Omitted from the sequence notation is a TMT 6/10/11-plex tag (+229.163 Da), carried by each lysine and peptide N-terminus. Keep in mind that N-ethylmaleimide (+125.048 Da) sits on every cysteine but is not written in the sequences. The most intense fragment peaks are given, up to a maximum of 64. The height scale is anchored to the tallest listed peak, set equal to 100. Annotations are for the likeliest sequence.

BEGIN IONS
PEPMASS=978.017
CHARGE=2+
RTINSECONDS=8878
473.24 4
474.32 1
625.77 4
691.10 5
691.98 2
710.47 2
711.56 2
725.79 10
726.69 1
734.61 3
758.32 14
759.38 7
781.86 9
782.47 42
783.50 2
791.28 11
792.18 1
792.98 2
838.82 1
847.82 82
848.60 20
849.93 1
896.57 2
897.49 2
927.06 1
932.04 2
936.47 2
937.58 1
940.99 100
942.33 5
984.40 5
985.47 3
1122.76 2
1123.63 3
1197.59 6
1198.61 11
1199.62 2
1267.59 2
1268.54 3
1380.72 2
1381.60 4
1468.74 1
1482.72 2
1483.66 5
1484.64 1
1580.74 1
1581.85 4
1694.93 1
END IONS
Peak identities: b_6 758.32, b_6 13C 759.38, y_11 1197.59, b_8 984.40, b_3 473.24, b_8 13C 985.47, b_11 1267.59, b_12 1380.72, b_14 1580.74, b_3 13C 474.32
Sequence: GADPGMPEPSVLSLLWG, probability 90%
Calculated mass: 1954.0073 Da
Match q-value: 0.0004
Protein match: Mitochondrial import receptor subunit TOM7 homolog (Tomm7, Q9D173)

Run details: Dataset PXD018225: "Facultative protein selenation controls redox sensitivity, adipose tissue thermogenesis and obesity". This one is from Mus musculus. Proteolytic enzyme: trypsin. Instrument: LTQ Orbitrap Velos (fragmentation by CID). Fragments were measured at unit resolution, so match them within 0.5 m/z.